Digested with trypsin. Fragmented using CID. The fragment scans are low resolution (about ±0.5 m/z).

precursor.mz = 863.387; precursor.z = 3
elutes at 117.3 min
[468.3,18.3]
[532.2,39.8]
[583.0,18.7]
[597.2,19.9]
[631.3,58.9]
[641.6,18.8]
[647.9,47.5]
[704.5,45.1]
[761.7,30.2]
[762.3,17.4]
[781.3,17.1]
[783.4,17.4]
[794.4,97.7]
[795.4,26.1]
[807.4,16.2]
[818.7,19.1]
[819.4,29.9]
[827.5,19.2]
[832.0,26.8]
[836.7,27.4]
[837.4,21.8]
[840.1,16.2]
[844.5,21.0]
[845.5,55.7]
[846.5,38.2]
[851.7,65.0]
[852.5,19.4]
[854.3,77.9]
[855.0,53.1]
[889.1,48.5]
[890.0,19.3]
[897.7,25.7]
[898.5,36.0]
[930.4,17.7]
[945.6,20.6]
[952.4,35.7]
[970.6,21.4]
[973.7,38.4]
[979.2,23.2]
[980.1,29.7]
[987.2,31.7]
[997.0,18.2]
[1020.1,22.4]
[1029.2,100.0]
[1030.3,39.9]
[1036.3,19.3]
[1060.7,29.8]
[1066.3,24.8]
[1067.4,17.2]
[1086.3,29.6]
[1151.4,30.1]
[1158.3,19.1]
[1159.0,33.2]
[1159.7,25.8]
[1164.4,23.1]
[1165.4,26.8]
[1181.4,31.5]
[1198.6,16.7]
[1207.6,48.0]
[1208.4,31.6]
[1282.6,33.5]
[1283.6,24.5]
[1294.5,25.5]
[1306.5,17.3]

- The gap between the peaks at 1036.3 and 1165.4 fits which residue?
  The residue matching the gap of 129.1 is glutamate (E), residue mass 129.0.

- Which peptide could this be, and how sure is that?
  AAENEDKMFEELDNSAYVDEIR - very high, 99%

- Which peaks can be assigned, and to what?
  532.2: y4+
631.3: y5+
647.9: y11++ or b11++
704.5: b12++
761.7: b13++
794.4: y6+
795.4: y6+ isotope
818.7: b14++
952.4: y8+
980.1: y16++
1020.1: b18-H2O++
1029.2: b18++
1036.3: b9+
1066.3: y9+
1067.4: y9+ isotope
1086.3: b19++
1151.4: b20++
1159.0: y19++
1165.4: b10+
1181.4: y10+
1198.6: b21-H2O++
1207.6: b21++
1294.5: b11+ or y11+

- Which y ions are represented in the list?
  y4, y5, y6, y8, y9, y10, y16 and y19.

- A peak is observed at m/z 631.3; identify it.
  What appears at m/z 631.3 is y5+, namely the last 5 residues (VDEIR), charge 1+.

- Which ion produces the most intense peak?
  You are looking at b18++ at m/z 1029.2, which corresponds to the first 18 residues (AAENEDKMFEELDNSAYV), charge 2+.

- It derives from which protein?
  Shootin-1 (A0A8W8ISG6), residues 295 to 316; the same sequence is also encoded elsewhere (other genes: 4).